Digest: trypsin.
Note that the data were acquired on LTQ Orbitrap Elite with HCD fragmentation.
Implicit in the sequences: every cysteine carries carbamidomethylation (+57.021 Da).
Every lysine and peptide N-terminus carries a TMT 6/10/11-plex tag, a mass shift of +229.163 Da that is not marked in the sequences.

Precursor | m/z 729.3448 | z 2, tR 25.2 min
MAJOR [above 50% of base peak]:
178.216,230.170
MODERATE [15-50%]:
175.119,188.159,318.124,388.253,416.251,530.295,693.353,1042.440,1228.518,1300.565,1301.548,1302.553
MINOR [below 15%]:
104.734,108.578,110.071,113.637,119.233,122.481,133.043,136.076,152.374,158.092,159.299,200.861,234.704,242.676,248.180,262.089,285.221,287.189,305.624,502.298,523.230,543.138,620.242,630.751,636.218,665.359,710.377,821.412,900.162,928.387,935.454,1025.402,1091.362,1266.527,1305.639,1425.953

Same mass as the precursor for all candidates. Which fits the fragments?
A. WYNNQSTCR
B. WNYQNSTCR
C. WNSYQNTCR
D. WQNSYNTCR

B
Per candidate, the matched b and y ions number 6 for A, 9 for B, 5 for C and 3 for D.

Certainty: near certain, 99%
Interpreted peaks: imm(C(cam)) = 133.04, imm(Y) = 136.08, y1-NH3 = 158.09, y1 = 175.12, whole tag = 230.17, y2-NH3 = 318.12, a1 = 388.25, b1 = 416.25, a2 = 502.30, y4 = 523.23, b2 = 530.30, y5-NH3 = 620.24, a3 = 665.36, b3 = 693.35, b4 = 821.41, y7 = 928.39, b5 = 935.45, y8-NH3 = 1025.40, y8 = 1042.44, b8-NH3 = 1266.53